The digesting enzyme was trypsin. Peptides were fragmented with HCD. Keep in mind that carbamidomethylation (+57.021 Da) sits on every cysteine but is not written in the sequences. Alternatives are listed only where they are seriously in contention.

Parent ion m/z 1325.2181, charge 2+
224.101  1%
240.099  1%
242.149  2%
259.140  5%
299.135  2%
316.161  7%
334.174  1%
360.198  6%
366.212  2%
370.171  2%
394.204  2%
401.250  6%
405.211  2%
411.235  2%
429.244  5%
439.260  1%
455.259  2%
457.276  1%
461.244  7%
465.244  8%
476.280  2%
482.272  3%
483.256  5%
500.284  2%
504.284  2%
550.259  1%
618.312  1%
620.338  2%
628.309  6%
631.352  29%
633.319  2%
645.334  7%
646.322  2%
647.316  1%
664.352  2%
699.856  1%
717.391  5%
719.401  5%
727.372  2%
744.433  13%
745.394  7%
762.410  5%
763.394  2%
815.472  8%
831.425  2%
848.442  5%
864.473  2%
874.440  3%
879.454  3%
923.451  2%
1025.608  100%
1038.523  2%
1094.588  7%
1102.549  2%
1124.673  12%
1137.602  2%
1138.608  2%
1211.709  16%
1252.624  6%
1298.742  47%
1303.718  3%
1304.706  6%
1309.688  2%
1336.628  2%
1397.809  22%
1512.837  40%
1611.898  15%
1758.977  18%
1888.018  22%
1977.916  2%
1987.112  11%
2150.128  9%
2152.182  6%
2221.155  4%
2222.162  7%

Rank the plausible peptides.
[Carbamyl]-SKGIAYVEFVDVSSVPLAIGLTGQR
Match confidence: probable

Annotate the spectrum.
242.149 (internal GIA), 259.140 (b2), 299.135 (b3-NH3), 316.161 (b3), 334.174 (internal AYV), 360.198 (y3), 401.250 (a4), 405.211 (internal GIAY), 411.235 (b4-H2O), 429.244 (b4), 461.244 (y4), 482.272 (b5-H2O), 483.256 (b5-NH3), 500.284 (b5), 631.352 (y6), 645.334 (b6-H2O), 646.322 (b6-NH3), 744.433 (y7), 745.394 (b7-NH3), 762.410 (b7), 815.472 (y8), 874.440 (b8-NH3), 1025.608 (y10), 1038.523 (b9), 1124.673 (y11), 1137.602 (b10), 1138.608 (b10 iso1), 1211.709 (y12), 1252.624 (b11), 1298.742 (y13), 1397.809 (y14), 1512.837 (y15), 1611.898 (y16), 1758.977 (y17), 1888.018 (y18), 2150.128 (y20), 2221.155 (y21), 2222.162 (y21 iso1)

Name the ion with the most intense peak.
The ion at m/z 1025.608 is y10, corresponding to the last 10 residues (PLAIGLTGQR), charge 1+.